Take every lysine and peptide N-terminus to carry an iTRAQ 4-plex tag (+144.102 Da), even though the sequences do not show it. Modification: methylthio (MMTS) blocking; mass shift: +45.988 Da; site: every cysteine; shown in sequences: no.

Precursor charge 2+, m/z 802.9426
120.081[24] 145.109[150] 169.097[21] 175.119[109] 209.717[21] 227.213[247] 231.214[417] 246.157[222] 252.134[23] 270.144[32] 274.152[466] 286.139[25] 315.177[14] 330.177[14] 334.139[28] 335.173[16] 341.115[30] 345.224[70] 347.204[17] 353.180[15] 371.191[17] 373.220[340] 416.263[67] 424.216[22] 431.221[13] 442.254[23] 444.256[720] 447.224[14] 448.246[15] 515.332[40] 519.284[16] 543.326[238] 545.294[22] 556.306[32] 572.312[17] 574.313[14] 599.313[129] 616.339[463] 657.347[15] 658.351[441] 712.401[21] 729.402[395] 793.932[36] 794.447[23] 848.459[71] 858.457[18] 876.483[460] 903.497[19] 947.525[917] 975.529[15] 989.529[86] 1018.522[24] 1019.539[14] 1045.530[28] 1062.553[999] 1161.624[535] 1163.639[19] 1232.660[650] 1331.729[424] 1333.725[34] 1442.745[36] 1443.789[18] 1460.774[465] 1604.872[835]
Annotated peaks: y1 at 175.119, y2 at 246.157, y3 at 347.204, y4 at 448.246, y5 at 519.284, y6 at 616.339, y8 at 876.483, y9 at 947.525, y10 at 1062.553, y11 at 1161.624, y12 at 1232.660, y13 at 1331.729, b1 at 274.152, b2 at 373.220, b3 at 444.256, b4 at 543.326, b5 at 658.351, b8 at 989.529, y3-17 at 330.177, y4-17 at 431.221, y6-17 at 599.313, y7-17 at 712.401, y10-17 at 1045.530, y11-18^2 at 572.312, a2 at 345.224, a3 at 416.263, a4 at 515.332, precursor-18^2 at 793.932, precursor at 1604.872, internal PA at 169.097, internal PAT-18 at 252.134, internal PAT at 270.144, internal AVD at 286.139, internal DAF at 334.139, internal PATT at 371.191, internal DAFL at 447.224, immonium F at 120.081, cleaved tag at 145.109
Match: EVAVDAFLPATTAR (near certain)
Mods: only the fixed ones
Calculated monoisotopic mass: 1603.8692 Da
Matched intensity: 81%
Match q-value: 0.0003
Precursor neutral mass: 1603.871 Da
Stretches of unproven order: F7-L8

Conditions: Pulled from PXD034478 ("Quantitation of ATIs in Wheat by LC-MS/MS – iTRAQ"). The study's record names Triticum aestivum and Triticum turgidum subsp. durum. Sample details: material: wholemeal flour (grain); extract: total extractable protein (50% 1-propanol, Tris-HCl, DTT), tryptic peptides; itraq mix: control cultivar (114, 116) and ATI-silenced line (115, 117). The protease used was trypsin. The instrument in this experiment was Q Exactive HF.